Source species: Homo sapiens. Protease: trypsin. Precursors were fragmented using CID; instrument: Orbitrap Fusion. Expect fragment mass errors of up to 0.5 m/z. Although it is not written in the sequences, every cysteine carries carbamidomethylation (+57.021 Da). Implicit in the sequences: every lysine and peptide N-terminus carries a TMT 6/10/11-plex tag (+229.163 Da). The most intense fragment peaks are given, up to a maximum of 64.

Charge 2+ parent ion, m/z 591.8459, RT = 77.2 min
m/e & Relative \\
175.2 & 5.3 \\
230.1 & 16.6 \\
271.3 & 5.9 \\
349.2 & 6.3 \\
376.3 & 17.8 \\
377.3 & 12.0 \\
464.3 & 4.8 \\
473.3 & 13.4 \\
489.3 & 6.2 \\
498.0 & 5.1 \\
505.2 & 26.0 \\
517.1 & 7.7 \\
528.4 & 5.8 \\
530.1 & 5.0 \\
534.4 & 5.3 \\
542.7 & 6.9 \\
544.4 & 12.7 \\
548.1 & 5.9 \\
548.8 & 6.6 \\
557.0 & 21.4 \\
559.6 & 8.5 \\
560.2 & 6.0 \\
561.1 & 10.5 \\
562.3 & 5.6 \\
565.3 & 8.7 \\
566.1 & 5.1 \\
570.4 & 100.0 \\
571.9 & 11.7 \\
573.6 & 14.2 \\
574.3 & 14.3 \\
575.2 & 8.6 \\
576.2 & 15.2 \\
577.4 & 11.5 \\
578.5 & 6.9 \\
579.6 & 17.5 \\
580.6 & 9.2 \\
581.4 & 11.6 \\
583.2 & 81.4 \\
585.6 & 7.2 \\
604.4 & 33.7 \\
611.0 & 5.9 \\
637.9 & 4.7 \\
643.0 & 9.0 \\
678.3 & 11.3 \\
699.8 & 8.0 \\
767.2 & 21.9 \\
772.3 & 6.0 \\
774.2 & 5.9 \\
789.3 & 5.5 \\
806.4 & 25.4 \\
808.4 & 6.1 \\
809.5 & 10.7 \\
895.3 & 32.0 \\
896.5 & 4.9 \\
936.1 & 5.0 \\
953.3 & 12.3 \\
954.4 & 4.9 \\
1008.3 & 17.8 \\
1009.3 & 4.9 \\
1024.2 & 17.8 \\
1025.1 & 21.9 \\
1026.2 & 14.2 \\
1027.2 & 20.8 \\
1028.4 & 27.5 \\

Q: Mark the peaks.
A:
- y1, 175.2
- y5, 678.3
- y6, 806.4
- b2, 505.2
- b3, 604.4
- b4, 767.2
- b5, 895.3
- y4-17, 562.3
- y6-17, 789.3
- a1, 349.2
- a3, 576.2
- p-18(2+), 583.2

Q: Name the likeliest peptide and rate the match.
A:
#1 FQVYQLR: confident, 98%

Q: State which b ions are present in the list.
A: b2, b3, b4 and b5.

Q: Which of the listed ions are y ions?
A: y1, y5 and y6.

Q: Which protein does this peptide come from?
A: DNA-directed RNA polymerase I subunit RPA1 (POLR1A, O95602), residues 1312 to 1318.

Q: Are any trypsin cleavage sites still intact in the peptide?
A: The peptide contains none.